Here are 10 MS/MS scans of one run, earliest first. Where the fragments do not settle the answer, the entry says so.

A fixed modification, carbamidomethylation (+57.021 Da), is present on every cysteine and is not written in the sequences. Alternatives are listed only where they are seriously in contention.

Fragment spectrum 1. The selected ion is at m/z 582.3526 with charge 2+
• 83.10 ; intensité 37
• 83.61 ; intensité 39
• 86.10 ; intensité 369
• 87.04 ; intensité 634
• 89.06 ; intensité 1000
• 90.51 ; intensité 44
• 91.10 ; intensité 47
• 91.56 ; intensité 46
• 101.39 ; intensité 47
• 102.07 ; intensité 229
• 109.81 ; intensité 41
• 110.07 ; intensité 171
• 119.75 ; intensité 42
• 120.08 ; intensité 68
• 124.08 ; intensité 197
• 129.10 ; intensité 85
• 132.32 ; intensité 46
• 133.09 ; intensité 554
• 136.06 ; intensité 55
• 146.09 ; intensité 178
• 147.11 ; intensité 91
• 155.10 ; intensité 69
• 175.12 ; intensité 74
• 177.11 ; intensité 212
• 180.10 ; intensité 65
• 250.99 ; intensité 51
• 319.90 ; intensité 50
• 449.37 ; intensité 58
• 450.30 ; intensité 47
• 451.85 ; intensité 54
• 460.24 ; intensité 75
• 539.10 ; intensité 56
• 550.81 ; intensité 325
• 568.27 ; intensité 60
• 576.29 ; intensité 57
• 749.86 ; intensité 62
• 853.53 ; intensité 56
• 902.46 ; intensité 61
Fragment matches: no ion series assigned
Peptide: not identified

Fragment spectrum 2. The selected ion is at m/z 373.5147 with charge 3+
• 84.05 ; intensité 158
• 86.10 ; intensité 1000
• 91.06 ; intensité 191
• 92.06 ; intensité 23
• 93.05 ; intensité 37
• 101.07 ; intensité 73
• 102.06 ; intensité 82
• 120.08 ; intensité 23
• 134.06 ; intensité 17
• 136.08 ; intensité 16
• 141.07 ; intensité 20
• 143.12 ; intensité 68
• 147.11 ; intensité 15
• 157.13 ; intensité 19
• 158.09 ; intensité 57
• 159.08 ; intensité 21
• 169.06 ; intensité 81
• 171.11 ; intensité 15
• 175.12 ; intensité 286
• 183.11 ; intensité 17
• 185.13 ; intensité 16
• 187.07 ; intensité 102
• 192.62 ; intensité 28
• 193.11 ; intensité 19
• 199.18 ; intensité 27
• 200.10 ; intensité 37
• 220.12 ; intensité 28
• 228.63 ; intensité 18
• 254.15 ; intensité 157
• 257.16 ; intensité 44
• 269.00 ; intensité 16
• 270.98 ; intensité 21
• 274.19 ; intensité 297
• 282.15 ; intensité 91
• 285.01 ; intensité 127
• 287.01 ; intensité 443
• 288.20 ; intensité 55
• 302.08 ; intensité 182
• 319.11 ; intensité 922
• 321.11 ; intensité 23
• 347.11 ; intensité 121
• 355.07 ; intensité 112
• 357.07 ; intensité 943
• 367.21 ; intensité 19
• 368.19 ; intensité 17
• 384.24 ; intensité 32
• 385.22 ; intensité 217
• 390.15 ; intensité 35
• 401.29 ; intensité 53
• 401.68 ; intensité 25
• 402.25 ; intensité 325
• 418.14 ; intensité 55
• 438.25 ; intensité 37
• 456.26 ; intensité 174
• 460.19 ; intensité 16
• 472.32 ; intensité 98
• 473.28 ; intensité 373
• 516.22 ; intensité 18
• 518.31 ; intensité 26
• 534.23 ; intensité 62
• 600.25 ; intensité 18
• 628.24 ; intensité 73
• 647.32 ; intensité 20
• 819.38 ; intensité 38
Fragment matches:
y1 +R: 175.12
y2 +V: 274.19
y3 +Q: 402.25
y4 +A: 473.28
b3 +ECG: 347.11
b4 +L: 460.19
y1-NH3: 158.09
y2-NH3: 257.16
y3-H2O: 384.24
y3-NH3: 385.22
y3-NH3(2+): 193.11
y4-NH3: 456.26
y4-NH3(2+): 228.63
b6-H2O: 628.24
a1: 102.06
a3: 319.11
GL-CO internal: 143.12
DA-CO internal: 159.08
GL internal: 171.11
DA internal: 187.07
AQ internal: 200.10
imm. E-H2O: 84.05
imm. L/I: 86.10
imm. Q: 101.07
Peptide: ECGLDAAQVR 85%
Probable co-eluting peptide: M(+15.99)RETLAILR/3 at m/z 373.55, with y2 288.20, y3 401.29, y4 472.32, b4 534.23, b5 647.32

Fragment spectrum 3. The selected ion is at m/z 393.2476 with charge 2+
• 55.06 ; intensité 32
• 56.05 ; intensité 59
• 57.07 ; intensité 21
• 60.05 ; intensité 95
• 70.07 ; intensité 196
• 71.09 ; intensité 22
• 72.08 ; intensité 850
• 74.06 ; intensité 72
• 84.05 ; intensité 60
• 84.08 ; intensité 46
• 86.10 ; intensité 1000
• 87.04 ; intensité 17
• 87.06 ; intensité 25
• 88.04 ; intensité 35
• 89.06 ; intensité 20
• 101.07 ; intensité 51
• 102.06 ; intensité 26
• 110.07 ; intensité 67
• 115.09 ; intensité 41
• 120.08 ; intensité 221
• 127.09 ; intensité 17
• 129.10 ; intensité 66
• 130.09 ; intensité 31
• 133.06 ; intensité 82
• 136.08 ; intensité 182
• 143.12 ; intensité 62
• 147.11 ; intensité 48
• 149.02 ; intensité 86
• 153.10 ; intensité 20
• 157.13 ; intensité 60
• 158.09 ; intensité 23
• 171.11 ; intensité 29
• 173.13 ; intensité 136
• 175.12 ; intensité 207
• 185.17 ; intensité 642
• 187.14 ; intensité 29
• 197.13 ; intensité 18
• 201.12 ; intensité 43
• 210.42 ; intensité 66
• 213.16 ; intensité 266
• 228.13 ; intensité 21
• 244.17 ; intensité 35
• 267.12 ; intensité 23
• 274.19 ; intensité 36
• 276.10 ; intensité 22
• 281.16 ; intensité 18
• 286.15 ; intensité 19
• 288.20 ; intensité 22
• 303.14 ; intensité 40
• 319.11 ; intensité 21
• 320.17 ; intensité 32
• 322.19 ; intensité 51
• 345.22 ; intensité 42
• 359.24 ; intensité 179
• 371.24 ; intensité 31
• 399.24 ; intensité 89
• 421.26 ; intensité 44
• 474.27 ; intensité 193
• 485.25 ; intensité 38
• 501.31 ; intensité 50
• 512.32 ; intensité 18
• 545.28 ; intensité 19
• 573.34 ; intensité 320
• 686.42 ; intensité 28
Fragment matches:
y1 +R: 175.12
y2 +I: 288.20
y3 +A: 359.24
y4 +D: 474.27
y5 +V: 573.34
y6 +L: 686.42
b2 +VL: 213.16
y1-NH3: 158.09
a2: 185.17
imm. V: 72.08
imm. L/I: 86.10
imm. D: 88.04
Peptide: VLVDAIR 65% or VLVEGLR 25%
More than one peptide fits the precursor and some of the fragments.

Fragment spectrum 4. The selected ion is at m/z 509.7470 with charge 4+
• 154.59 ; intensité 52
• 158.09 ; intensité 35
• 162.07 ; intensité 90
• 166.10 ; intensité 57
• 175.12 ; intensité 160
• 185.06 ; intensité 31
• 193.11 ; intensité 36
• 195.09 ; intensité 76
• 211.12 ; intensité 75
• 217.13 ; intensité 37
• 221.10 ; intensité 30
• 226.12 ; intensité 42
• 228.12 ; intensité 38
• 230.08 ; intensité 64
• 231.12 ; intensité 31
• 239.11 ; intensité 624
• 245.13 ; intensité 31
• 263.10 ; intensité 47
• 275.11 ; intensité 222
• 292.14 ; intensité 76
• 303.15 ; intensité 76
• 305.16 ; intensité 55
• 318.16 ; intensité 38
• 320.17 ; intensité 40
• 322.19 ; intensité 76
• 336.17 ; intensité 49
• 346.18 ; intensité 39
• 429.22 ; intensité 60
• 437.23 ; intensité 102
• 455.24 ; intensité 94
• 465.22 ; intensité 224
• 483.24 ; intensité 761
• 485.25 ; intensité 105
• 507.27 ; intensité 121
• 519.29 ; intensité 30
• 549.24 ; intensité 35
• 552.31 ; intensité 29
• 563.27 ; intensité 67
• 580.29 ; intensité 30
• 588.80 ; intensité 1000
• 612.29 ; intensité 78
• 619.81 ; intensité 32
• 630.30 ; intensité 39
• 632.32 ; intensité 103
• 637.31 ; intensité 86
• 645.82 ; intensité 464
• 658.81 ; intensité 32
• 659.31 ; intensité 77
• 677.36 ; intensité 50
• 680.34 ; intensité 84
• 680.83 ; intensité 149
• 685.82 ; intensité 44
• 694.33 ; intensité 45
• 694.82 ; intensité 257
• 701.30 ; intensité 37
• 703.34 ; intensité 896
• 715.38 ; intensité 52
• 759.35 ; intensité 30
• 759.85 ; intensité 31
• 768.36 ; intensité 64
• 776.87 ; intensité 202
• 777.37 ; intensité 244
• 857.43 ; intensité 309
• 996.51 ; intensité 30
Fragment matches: no ion series assigned
Peptide: unidentified

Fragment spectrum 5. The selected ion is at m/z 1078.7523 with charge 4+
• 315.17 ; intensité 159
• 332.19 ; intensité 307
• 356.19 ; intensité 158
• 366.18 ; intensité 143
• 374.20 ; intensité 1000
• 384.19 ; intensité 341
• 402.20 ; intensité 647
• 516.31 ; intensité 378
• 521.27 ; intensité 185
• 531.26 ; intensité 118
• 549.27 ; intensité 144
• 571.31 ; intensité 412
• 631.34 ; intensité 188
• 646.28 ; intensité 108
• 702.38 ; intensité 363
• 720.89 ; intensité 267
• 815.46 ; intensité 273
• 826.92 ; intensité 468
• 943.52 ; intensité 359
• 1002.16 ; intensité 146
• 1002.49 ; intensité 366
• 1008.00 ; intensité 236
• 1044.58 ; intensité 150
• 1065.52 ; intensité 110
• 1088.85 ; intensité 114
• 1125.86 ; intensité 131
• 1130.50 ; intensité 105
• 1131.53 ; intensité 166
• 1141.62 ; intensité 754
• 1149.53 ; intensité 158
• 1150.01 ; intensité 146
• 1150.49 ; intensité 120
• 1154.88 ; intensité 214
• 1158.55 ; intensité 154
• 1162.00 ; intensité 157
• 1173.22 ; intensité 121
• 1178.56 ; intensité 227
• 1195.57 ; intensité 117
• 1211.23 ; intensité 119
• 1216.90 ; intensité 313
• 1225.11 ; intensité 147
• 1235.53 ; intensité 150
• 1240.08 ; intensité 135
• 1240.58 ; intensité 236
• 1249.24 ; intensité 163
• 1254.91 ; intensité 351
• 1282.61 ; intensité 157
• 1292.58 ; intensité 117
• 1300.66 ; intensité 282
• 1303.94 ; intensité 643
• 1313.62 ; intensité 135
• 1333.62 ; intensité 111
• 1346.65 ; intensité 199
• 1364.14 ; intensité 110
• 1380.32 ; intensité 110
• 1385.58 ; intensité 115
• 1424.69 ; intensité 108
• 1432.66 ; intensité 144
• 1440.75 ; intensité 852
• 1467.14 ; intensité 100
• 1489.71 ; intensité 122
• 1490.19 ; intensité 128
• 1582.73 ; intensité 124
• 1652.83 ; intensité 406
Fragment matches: no ion series assigned
Peptide: no confident match

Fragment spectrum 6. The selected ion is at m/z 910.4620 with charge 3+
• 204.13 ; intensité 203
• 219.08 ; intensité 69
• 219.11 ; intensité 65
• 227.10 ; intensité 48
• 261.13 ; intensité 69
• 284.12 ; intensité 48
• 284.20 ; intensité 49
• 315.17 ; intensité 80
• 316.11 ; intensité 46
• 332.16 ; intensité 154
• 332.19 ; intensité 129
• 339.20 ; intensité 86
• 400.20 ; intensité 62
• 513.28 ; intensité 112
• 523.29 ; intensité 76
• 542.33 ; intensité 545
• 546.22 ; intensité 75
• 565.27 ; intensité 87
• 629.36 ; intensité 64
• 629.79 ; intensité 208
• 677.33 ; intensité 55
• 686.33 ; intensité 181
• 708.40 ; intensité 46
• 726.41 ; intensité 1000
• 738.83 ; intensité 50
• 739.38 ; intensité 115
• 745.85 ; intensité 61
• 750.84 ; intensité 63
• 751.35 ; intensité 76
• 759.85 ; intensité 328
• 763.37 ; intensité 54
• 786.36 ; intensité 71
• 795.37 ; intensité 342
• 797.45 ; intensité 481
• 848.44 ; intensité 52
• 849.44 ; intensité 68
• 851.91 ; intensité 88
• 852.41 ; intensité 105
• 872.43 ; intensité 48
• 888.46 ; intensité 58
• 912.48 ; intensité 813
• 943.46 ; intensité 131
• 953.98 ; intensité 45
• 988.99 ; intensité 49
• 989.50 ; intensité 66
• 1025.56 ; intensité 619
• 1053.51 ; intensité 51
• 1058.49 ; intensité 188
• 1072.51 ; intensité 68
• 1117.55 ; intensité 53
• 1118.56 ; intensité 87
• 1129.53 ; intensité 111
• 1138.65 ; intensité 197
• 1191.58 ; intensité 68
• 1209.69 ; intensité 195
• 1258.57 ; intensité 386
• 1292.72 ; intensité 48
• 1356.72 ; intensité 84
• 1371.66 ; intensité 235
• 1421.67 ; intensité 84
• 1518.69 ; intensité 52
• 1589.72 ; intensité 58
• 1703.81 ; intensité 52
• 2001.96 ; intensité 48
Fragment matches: no ion series assigned
Peptide: none found

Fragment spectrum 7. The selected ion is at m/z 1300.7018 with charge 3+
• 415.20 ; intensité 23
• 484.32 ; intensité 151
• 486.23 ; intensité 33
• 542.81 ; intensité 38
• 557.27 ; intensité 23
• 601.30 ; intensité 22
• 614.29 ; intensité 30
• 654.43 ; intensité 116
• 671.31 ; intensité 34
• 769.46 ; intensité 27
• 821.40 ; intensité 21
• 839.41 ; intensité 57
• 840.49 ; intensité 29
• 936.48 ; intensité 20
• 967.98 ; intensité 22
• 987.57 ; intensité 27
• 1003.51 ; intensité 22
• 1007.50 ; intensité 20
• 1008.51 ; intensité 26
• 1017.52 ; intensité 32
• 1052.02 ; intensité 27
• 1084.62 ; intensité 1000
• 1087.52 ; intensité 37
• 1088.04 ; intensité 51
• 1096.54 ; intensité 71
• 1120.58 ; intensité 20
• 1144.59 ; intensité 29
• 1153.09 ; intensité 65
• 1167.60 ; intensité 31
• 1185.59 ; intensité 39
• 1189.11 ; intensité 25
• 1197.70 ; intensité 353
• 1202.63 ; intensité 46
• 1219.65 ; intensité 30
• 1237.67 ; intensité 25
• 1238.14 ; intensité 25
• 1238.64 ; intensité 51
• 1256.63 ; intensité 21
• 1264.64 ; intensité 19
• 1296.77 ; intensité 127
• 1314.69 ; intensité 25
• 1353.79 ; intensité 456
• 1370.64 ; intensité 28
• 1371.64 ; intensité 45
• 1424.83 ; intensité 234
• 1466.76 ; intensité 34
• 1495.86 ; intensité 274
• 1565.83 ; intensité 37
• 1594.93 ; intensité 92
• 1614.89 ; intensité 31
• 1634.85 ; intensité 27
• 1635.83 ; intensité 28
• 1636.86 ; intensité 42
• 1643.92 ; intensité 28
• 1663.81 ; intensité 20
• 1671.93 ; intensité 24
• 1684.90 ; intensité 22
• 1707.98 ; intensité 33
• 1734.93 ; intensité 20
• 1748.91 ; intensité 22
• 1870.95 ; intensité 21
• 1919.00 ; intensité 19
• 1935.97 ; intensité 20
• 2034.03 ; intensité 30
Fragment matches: no ion series assigned
Peptide: unknown
A peptide near this m/z would explain some peaks: AWLDAGGPAPALVAGHSLGEYSALVAAGVIPFADAVPLVR/3 at m/z 1300.37, with y4 484.32, b4 486.23, b5 557.27, b6 614.29, y6 654.43, b7 671.31, y7 769.46, b9 839.41, y8 840.49, y9 987.57, b11 1007.50, y10 1084.62, b12 1120.58, y11 1197.70, b13 1219.65, y12 1296.77, y13 1353.79, y14 1424.83, y15 1495.86, y16 1594.93, b20 1870.95

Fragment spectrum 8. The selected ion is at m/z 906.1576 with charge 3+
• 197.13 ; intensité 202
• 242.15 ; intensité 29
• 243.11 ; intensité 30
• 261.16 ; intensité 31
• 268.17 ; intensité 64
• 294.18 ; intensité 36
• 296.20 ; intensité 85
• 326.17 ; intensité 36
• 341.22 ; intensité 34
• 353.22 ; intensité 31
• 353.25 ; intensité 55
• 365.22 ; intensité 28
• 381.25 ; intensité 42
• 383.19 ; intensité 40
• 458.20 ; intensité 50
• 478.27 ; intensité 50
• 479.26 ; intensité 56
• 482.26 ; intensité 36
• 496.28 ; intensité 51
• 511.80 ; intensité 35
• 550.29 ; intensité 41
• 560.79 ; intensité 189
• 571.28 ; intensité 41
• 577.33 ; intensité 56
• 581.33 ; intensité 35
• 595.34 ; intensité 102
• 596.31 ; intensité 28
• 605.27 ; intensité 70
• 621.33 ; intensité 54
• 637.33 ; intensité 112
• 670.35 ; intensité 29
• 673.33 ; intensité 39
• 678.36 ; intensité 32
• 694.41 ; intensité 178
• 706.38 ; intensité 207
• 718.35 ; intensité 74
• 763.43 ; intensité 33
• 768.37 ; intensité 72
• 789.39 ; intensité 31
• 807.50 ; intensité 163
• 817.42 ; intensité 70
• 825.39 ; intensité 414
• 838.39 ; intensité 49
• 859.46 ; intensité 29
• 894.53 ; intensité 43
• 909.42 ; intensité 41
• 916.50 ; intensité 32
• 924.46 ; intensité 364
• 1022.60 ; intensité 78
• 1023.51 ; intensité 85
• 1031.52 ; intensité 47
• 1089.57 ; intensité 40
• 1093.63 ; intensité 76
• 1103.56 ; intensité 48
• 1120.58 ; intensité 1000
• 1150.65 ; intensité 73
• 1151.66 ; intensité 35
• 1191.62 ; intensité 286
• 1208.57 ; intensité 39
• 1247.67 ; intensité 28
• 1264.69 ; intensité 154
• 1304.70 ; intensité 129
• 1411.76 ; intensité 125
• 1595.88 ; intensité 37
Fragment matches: no ion series assigned
Peptide: unidentified

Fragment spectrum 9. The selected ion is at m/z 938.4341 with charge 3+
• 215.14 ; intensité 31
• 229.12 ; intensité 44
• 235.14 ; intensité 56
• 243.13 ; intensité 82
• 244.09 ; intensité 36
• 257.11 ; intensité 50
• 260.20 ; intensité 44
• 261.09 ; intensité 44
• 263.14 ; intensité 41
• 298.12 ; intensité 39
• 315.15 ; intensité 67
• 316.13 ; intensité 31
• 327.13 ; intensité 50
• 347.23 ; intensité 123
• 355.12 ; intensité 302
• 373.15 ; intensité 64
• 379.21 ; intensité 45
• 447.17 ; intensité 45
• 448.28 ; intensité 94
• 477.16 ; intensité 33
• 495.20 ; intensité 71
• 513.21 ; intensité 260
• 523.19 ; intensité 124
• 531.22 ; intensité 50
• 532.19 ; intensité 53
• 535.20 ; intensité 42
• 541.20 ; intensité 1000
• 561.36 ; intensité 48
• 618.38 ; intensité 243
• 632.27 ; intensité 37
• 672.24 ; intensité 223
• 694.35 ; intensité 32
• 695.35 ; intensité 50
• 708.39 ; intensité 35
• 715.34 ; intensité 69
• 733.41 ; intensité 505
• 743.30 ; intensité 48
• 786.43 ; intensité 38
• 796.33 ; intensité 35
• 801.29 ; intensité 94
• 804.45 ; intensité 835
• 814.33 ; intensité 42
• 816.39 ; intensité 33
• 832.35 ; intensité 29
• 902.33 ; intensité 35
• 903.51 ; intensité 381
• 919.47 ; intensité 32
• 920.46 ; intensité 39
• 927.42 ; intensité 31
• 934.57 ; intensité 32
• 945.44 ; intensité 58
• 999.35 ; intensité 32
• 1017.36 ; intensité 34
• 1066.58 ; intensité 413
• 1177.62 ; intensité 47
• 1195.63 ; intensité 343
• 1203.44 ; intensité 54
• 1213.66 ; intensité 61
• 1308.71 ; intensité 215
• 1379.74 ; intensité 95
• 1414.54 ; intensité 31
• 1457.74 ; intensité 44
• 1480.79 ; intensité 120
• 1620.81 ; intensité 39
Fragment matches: no ion series assigned
Peptide: no peptide assigned

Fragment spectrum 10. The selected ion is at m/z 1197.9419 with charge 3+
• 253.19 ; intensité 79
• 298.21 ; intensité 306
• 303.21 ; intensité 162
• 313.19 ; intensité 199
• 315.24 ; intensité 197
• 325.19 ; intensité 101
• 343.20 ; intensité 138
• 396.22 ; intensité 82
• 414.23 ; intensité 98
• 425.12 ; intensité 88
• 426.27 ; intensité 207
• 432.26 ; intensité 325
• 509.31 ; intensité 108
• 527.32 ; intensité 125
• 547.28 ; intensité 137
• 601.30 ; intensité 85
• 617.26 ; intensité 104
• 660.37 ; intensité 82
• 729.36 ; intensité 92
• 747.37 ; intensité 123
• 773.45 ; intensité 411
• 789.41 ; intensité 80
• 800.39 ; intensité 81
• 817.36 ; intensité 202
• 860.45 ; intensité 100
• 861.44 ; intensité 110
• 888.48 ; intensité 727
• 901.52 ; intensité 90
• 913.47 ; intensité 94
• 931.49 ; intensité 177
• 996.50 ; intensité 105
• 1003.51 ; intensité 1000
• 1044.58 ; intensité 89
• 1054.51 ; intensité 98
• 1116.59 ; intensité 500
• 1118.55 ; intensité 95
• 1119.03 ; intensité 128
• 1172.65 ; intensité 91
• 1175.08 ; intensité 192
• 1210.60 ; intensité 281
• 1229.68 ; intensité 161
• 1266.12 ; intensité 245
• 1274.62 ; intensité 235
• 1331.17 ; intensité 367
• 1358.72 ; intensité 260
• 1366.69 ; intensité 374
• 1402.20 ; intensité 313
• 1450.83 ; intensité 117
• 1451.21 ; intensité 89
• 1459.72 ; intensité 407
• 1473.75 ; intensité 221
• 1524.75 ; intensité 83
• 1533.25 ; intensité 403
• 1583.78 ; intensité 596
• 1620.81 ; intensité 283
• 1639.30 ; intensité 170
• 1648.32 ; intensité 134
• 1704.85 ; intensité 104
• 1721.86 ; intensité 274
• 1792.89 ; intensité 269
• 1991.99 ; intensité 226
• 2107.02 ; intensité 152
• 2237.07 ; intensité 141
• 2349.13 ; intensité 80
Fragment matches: no ion series assigned
Peptide: no peptide assigned

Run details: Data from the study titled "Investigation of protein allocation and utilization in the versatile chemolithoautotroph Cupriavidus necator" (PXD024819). Sample source (organism): Cupriavidus necator H16. Proteolysis was carried out with trypsin. The instrument in this experiment was Q Exactive HF; ions were fragmented by HCD.